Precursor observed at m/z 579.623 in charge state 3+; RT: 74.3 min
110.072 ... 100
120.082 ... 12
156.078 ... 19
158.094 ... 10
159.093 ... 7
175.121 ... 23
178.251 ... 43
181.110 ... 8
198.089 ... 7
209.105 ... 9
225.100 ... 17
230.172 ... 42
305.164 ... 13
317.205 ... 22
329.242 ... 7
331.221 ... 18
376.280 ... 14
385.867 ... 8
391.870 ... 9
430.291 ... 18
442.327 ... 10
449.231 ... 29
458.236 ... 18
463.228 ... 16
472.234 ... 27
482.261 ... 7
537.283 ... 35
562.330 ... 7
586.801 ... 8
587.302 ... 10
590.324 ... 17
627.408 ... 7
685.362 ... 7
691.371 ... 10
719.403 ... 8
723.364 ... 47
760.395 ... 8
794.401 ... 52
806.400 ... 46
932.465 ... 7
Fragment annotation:
imm. H: 110.072
y7: 794.401
y6: 723.364
b5: 806.400
intact tag: 230.172
y5: 537.283
b6 2+: 472.234
y1: 175.121
b1: 331.221
b2: 430.291
b3: 590.324
y2-NH3: 305.164
imm. F: 120.082
y1-NH3: 158.094
b4: 691.371
int HA: 209.105
int HA-CO: 181.110
imm. W: 159.093
a3: 562.330
Proposed sequence: [+229.1629]-TVC[+57.0215]TN[+0.9840]HAWGSAFR
Probability: 99%
PTMs: a TMT 6/10/11-plex tag on the N-terminus, carbamidomethylation on C3 and deamidation on N5
Elemental formula: C73[13C]4H114N21[15N]O22S
Calculated mass: 1735.8303 Da
Intensity explained: 64%
Source protein: Aldehyde oxidase and xanthine dehydrogenase molybdopterin binding (Dhaf_3146, B8G1B6)
Residues: 522-534
Observed mass: 1735.847 Da
Order taken from the database: G9-F12

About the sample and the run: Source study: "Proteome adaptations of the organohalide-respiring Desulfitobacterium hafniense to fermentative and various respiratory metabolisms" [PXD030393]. The sample was prepared from Desulfitobacterium hafniense DCB-2. Experimental condition: strain: DCB-2; material: cells; extract: OFF-Gel peptide fraction; fraction: 09. Protease for the digest: trypsin. Instrument and fragmentation method: Orbitrap Fusion Lumos, HCD.